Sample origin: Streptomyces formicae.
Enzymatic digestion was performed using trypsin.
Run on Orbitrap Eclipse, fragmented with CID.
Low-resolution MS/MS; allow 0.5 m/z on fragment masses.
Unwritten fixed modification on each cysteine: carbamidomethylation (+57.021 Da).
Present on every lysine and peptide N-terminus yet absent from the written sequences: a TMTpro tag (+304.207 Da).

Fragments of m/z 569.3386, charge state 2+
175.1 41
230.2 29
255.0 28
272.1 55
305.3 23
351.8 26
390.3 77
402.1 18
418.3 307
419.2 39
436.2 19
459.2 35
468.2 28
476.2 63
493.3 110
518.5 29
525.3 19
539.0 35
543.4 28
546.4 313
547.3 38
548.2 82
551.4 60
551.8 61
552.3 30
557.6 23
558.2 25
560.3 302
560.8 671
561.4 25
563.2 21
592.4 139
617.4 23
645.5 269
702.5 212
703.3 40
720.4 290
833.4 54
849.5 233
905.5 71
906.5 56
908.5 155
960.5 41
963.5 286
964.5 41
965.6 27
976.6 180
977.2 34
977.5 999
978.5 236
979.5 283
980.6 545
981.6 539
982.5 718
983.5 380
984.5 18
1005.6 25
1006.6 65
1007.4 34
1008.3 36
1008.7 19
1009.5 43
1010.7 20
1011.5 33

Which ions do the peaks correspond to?
175.1 -> y(1) | 436.2 -> y(3) | 493.3 -> y(4) | 592.4 -> y(5) | 720.4 -> y(6) | 418.3 -> b(1) | 546.4 -> b(2) | 645.5 -> b(3) | 702.5 -> b(4) | 849.5 -> b(5) | 963.5 -> b(6) | 272.1 -> y(2)-NH3 | 476.2 -> y(4)-NH3 | 390.3 -> a(1) | 518.5 -> a(2) | 617.4 -> a(3) | 560.8 -> prec-H2O²⁺ | 547.3 -> b(2)+i | 964.5 -> b(6)+i

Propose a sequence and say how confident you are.
LQVGFNR - 99%

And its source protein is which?
Myo-inositol 2-dehydrogenase (KY5_0161c, A0A291Q0G0), residues 525 to 531.